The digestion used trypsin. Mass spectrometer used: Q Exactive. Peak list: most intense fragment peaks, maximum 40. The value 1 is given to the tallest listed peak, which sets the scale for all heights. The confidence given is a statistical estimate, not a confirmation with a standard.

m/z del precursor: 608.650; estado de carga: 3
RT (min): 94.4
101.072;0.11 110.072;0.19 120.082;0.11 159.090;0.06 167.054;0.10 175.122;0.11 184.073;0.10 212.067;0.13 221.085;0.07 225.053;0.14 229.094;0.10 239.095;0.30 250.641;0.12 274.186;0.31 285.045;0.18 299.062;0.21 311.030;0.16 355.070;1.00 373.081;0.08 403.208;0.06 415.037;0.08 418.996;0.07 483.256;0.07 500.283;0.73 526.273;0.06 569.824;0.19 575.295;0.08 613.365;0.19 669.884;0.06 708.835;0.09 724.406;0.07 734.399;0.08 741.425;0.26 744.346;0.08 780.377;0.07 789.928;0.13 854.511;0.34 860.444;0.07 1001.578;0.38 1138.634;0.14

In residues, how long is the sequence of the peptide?
Residues: 15.

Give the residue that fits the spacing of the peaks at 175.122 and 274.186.
The residue mass of valine (V) is 99.068, which matches the gap of 99.064.

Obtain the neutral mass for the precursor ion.
In daltons, 1822.928, from (m/z − 1.00728) × 3.

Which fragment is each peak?
y1 +R = 175.122, y2 +V = 274.186, y4 +PE = 500.283, y4(2+) = 250.641, y5 +I = 613.365, y6 +Q = 741.425, y7 +L = 854.511, y8 +F = 1001.578, y9 +H = 1138.634, y9(2+) = 569.824, y11(2+) +SI = 669.884, y12(2+) +E = 734.399, b2 +NN = 229.094, y4-17 = 483.256, y6-17 = 724.406, y13-17(2+) = 789.928, b2-17 = 212.067, imm. Q = 101.072, imm. H = 110.072, imm. F = 120.082

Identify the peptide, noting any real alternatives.
  NNQESIHFLQIPEVR (confidence 0.99)

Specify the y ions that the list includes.
y1, y2, y4, y5, y6, y7, y8, y9, y11 and y12.

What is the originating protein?
Isoleucyl-tRNA synthetase (GSPATT00008542001, A0CMP6), residues 261 to 275.

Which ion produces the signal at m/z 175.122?
The annotation at m/z 175.122 is y1, which stands for the last residue (R), charge 1+.